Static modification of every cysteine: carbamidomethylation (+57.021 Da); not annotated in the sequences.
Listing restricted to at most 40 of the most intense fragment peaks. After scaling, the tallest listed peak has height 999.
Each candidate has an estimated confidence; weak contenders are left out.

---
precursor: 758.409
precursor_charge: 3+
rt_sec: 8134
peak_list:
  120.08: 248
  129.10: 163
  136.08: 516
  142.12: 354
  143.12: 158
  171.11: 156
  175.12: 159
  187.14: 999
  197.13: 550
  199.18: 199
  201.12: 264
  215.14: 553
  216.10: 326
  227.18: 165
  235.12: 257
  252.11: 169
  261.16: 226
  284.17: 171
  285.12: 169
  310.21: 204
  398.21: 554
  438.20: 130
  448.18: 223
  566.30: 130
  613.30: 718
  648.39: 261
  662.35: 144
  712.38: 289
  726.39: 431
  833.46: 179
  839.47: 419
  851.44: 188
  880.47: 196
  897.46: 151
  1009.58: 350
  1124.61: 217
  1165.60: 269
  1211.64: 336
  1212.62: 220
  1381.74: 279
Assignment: ITISGTGYVGLSN[Deamidated]GILLSQHNK
Estimated probability: 0.90
Molecular formula: C100H165N27O33 | Calculated monoisotopic mass: 2272.2063 Da | Share of listed intensity explained: 68% | Bond coverage: 10 of 21
Fragment matches: {"a2": 187.14, "y5": 613.30, "y3": 398.21, "b2": 215.14, "b2-H2O": 197.13, "immonium Y": 136.08, "y6": 726.39, "y7": 839.47, "y9": 1009.58, "y11": 1211.64, "internal SQ": 216.10, "y13": 1381.74, "internal IS": 201.12, "y2": 261.16, "y10": 1124.61, "b3-H2O": 310.21, "internal IL-CO": 199.18, "internal HN": 252.11, "internal IL": 227.18, "y1-H2O": 129.10, "internal GL-CO": 143.12, "internal GL": 171.11}

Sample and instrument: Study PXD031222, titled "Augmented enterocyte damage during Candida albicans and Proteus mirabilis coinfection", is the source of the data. Species in the dataset: Candida albicans and Proteus mirabilis HI4320. Conditions of this sample: strain: HI4320; medium: KBM cell culture medium; treatment: none (unconditioned medium); time: 5 h. Digested with trypsin. Which instrument? Q Exactive HF.